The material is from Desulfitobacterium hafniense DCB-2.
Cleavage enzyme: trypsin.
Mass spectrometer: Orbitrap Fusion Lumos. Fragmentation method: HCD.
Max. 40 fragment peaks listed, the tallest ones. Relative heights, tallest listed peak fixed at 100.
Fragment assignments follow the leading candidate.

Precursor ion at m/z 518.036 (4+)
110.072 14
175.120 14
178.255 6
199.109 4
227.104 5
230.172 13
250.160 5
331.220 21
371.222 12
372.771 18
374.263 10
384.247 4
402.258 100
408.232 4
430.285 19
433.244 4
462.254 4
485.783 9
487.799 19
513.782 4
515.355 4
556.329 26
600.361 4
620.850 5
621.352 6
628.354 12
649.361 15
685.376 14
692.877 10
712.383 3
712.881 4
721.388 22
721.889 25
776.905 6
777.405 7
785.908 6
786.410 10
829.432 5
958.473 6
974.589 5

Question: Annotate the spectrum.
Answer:
402.26  b2
556.33  y7++
721.89  y11++ iso1
721.39  y11++
331.22  b1
430.29  y5++
487.80  y6++
372.77  y4++
649.36  y9++
685.38  b5
110.07  imm. H
175.12  y1
230.17  intact tag
371.22  y7+++
628.35  b4
374.26  a2
786.41  y12++ iso1
692.88  y10++
777.41  y12-H2O++ iso1
785.91  y12++
621.35  y8++ iso1
776.91  y12-H2O++
958.47  b8
227.10  internal PE
620.85  y8++
829.43  b7
974.59  y6
462.25  y10+++
712.88  y11-NH3++
600.36  a4
433.24  y9+++
384.25  b2-H2O
515.36  y2-NH3
199.11  internal PE-CO
513.78  precursor-NH3++++
712.38  y11-H2O++

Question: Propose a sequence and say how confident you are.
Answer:
  (+229.16)-TAPEGSGEHDDLVK(+229.16)R - very high, 99%

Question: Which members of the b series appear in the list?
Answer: b1, b2, b4, b5, b7 and b8.